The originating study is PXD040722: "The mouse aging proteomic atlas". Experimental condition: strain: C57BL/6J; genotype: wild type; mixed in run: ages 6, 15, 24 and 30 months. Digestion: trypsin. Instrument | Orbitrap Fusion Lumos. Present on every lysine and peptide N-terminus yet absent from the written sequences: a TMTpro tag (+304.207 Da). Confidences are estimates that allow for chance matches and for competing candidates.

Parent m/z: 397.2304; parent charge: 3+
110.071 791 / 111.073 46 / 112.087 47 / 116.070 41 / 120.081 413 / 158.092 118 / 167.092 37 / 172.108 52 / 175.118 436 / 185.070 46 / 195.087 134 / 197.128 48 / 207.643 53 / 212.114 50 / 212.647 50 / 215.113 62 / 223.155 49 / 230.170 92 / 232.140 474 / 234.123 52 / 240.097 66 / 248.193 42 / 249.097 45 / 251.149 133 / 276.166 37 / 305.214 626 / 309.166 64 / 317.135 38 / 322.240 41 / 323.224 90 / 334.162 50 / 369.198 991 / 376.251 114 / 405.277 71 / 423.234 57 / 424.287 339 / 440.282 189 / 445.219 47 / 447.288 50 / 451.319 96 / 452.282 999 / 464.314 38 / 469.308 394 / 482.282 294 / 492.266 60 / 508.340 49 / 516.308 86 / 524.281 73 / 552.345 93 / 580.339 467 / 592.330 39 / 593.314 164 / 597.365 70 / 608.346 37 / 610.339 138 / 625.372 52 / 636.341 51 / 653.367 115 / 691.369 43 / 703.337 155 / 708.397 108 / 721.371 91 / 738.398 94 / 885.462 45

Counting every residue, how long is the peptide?
Residues: 7.

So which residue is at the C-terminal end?
It is arginine (R).

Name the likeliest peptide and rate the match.
1) FQQLHGR - near certain

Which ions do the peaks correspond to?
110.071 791 Imm-H / 111.073 46 Imm-H isotope / 112.087 47 Imm-R-NH3 / 116.070 41 ? / 120.081 413 Imm-F / 158.092 118 y1-NH3 / 167.092 37 HG-CO internal / 172.108 52 ? / 175.118 436 y1 / 185.070 46 ? / 195.087 134 HG internal / 197.128 48 ? / 207.643 53 ? / 212.114 50 ? / 212.647 50 ? / 215.113 62 y2-NH3 / 223.155 49 LH-CO internal / 230.170 92 ? / 232.140 474 y2 / 234.123 52 ? / 240.097 66 ? / 248.193 42 ? / 249.097 45 ? / 251.149 133 LH internal / 276.166 37 ? / 305.214 626 intact tag / 309.166 64 ? / 317.135 38 ? / 322.240 41 ? / 323.224 90 ? / 334.162 50 ? / 369.198 991 y3 / 376.251 114 ? / 405.277 71 ? / 423.234 57 ? / 424.287 339 a1 / 440.282 189 ? / 445.219 47 ? / 447.288 50 ? / 451.319 96 ? / 452.282 999 b1 / 464.314 38 ? / 469.308 394 ? / 482.282 294 y4 / 492.266 60 ? / 508.340 49 ? / 516.308 86 ? / 524.281 73 ? / 552.345 93 a2 / 580.339 467 b2 / 592.330 39 ? / 593.314 164 y5-NH3 / 597.365 70 ? / 608.346 37 ? / 610.339 138 y5 / 625.372 52 ? / 636.341 51 ? / 653.367 115 ? / 691.369 43 b3-NH3 / 703.337 155 ? / 708.397 108 b3 / 721.371 91 y6-NH3 / 738.398 94 y6 / 885.462 45 ?

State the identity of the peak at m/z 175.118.
m/z: 175.118 | Ion: y1 | Description: the last residue (R), charge 1+

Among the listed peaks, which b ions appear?
b1, b2 and b3.